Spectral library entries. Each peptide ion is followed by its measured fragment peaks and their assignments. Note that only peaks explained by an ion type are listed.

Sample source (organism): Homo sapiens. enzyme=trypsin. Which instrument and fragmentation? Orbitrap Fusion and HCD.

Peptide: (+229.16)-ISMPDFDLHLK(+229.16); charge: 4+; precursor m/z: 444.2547
120.0808;12.6% = immonium F
185.0918;12.3% = internal PD-CO
213.0861;27.0% = internal PD
223.1551;5.5% = internal LH-CO
230.1701;37.4% = intact tag
235.1080;6.8% = internal DF-CO
251.1503;10.0% = internal LH
263.1024;8.6% = internal DF
313.7133;31.3% = y3(2+)
315.2586;16.2% = a1
343.2543;36.3% = b1
366.1759;5.1% = internal DLH
370.2527;9.2% = y4(2+)
376.2745;56.4% = y1
378.1294;13.5% = internal DFD
402.2893;8.3% = a2
412.2735;21.4% = b2-H2O
427.7702;6.2% = y5(2+)
430.2863;100.0% = b2
475.1809;17.1% = internal PDFD
489.3584;66.9% = y2
501.3019;4.1% = y6(2+)
533.3312;12.9% = a3
558.8160;10.6% = y7(2+)
561.3315;18.3% = b3
588.2634;5.3% = internal PDFDL
626.4211;31.0% = y3
739.5044;5.9% = y4
Match confidence: high